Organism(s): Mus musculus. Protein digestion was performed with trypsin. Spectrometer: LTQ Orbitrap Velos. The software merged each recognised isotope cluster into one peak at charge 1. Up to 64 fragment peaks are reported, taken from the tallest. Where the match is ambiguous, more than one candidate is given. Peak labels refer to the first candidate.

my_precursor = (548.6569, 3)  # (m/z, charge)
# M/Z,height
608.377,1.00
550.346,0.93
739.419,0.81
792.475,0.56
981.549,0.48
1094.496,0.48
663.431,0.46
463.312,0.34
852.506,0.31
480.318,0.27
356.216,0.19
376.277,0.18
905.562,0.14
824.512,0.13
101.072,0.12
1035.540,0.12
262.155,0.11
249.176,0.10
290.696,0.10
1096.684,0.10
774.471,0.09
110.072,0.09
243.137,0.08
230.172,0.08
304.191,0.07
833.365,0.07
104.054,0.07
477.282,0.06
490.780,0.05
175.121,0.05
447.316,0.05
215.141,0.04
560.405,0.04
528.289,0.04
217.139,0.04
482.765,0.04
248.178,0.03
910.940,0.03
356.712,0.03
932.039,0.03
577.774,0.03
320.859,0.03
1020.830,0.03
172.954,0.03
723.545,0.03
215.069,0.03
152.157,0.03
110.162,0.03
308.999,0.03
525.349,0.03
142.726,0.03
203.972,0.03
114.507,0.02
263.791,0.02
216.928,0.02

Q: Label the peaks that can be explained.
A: 376.28 -> y1 +K[TMT6plex], 463.31 -> y2 +S, 550.35 -> y3 +S, 663.43 -> y4 +L, 792.48 -> y5 +E, 905.56 -> y6 +I, 480.32 -> b2 +[TMT6plex]-LH, 608.38 -> b3 +Q, 739.42 -> b4 +M, 852.51 -> b5 +I, 981.55 -> b6 +E, 774.47 -> y5-H2O, 482.77 -> b6-NH3²⁺, 824.51 -> a5, 215.14 -> internal IE-CO, 243.14 -> internal IE, 101.07 -> Q immonium, 104.05 -> M immonium, 110.07 -> H immonium, 230.17 -> intact tag

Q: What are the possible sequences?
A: [TMT6plex]-LHQMIELSSK[TMT6plex]
Posterior probability: 99%
Other contenders: none in contention

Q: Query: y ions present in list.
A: y1, y2, y3, y4, y5 and y6.

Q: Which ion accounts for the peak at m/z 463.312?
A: Identity of m/z 463.312: y2 - the last 2 residues (SK), charge 1+.